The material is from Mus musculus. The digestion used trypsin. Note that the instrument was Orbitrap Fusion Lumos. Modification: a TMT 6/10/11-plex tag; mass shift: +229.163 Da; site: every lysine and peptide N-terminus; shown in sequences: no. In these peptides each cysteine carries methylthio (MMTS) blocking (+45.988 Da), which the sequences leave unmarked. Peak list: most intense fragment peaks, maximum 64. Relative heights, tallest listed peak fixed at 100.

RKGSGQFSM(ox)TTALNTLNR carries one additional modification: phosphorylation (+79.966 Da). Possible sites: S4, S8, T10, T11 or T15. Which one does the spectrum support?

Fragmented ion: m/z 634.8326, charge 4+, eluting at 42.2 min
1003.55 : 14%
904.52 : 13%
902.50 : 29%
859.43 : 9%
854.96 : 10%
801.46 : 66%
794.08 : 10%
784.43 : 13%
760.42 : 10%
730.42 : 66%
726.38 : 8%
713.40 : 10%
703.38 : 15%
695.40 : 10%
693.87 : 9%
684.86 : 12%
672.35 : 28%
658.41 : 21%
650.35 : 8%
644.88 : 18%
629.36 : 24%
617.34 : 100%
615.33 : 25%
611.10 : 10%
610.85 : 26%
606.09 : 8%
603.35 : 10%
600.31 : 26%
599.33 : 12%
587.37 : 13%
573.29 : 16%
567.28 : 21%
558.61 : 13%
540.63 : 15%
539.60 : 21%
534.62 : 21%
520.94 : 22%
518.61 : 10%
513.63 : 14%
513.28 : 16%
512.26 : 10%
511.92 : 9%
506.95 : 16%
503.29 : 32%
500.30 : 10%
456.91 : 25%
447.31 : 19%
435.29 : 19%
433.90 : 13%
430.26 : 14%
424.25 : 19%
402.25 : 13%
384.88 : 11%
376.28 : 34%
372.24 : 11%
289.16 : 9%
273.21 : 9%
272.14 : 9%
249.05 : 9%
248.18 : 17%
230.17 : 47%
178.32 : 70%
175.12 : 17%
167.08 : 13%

S4 accounts for b6(3+) at 384.88, b7(3+) at 433.90 and b7(2+) at 650.35, which S8 cannot do. The ions b6(3+) at 384.88, b7(3+) at 433.90 and y9 at 1003.55 fit S4 and not T10. Placement on S4 fits b7(3+) at 433.90, y8 at 902.50 and y9 at 1003.55; placement on T11 does not. The modified site is S4, giving RKGS(ph)GQFSM(ox)TTALNTLNR.

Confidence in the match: very high
Peak labels: 175.12 -> y1 | 230.17 -> tag ion | 272.14 -> y2-17 | 289.16 -> y2 | 384.88 -> b6(3+) | 402.25 -> y3 | 433.90 -> b7(3+) | 435.29 -> b4-98(2+) | 503.29 -> y4 | 511.92 -> b9(3+) | 512.26 -> b9(3+) iso1 | 567.28 -> y10-17(2+) | 599.33 -> y5-18 | 600.31 -> y5-17 | 617.34 -> y5 | 644.88 -> b8-98(2+) | 650.35 -> b7(2+) | 684.86 -> b8-18(2+) | 693.87 -> b8(2+) | 713.40 -> y6-17 | 730.42 -> y6 | 784.43 -> y7-17 | 801.46 -> y7 | 854.96 -> b12-98(2+) | 859.43 -> b11-18(2+) | 902.50 -> y8 | 1003.55 -> y9